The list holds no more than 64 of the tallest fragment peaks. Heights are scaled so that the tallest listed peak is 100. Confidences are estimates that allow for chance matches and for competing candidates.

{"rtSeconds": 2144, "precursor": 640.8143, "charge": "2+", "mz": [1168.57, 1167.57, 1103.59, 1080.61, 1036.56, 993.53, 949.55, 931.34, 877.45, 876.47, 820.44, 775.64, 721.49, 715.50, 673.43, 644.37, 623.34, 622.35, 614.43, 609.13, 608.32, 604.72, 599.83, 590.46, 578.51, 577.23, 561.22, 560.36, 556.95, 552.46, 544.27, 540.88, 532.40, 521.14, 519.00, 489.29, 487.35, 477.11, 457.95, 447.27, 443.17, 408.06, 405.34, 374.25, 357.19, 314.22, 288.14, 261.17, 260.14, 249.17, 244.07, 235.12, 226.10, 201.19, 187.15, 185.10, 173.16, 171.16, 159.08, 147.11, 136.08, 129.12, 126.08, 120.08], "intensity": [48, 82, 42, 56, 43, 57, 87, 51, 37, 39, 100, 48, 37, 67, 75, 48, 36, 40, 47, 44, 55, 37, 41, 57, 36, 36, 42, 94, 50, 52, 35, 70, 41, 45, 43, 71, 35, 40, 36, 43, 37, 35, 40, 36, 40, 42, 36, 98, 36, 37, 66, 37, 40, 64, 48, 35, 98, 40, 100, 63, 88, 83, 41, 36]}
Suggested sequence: ISMEM[Oxidation]LADINK, probability 99%
Calculated monoisotopic mass: 1279.6152 Da; Precursor error: -0.9 ppm; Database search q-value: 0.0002; Taxon: Ruminiclostridium cellulolyticum; Observed mass: 1279.614 Da; Order not fixed by the main ion series: none
Labelled peaks:
m/z 147.11: y1
m/z 261.17: y2
m/z 374.25: y3
m/z 489.29: y4
m/z 560.36: y5
m/z 673.43: y6
m/z 820.44: y7
m/z 949.55: y8
m/z 1080.61: y9
m/z 540.88: y9^2+
m/z 1167.57: y10
m/z 201.19: b2
m/z 608.32: b5
m/z 129.12: y1-18
m/z 314.22: b3-18
m/z 173.16: a2
m/z 561.22: y5 isotope
m/z 1168.57: y10 isotope

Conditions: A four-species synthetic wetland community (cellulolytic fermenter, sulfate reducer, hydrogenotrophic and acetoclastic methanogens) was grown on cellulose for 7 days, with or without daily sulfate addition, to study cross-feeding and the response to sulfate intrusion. Sample conditions: organism: Ruminiclostridium cellulolyticum + Desulfovibrio vulgaris + Methanospirillum hungatei + Methanosaeta concilii; strain: H10 + Hildenborough + JF-1 + GP6; material: cells (quad-culture cell pellet); medium: modified VM medium with 10 g/L cellulose. The proteins had been digested by trypsin. The peptide ions were fragmented by HCD; the mass spectrometer was LTQ Orbitrap Elite. Fragment m/z values are accurate only to about 0.5.